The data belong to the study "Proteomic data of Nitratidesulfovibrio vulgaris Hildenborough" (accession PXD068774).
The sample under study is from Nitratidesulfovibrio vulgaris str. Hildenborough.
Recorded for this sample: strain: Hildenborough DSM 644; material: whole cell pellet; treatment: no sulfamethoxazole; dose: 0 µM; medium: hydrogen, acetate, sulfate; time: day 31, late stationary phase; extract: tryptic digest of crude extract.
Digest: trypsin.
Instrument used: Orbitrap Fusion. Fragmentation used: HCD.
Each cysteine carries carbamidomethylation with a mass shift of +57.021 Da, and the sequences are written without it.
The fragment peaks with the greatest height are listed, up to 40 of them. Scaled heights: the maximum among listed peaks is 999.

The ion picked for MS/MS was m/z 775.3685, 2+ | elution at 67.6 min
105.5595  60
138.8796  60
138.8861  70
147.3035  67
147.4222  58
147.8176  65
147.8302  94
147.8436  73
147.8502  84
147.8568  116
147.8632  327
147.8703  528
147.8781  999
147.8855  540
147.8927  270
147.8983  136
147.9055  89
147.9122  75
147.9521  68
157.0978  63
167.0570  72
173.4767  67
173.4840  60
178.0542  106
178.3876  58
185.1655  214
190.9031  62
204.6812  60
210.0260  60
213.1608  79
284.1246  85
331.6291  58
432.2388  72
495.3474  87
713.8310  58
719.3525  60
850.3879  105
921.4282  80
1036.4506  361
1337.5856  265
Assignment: IVDSVDAMTADWAR - fairly confident, 90%
Modifications: none
Chemical formula: C66H104N18O23S
Error: -1.2 ppm
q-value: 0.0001
Source protein: GMP synthase [glutamine-hydrolyzing] (guaA, Q72D86)
Species: Nitratidesulfovibrio vulgaris
Precursor neutral mass: 1548.722 Da
What each peak is:
- a2, 185.1655
- b2, 213.1608
- y3, 432.2388
- y6, 719.3525
- y7, 850.3879
- y8, 921.4282
- y9, 1036.4506
- y12, 1337.5856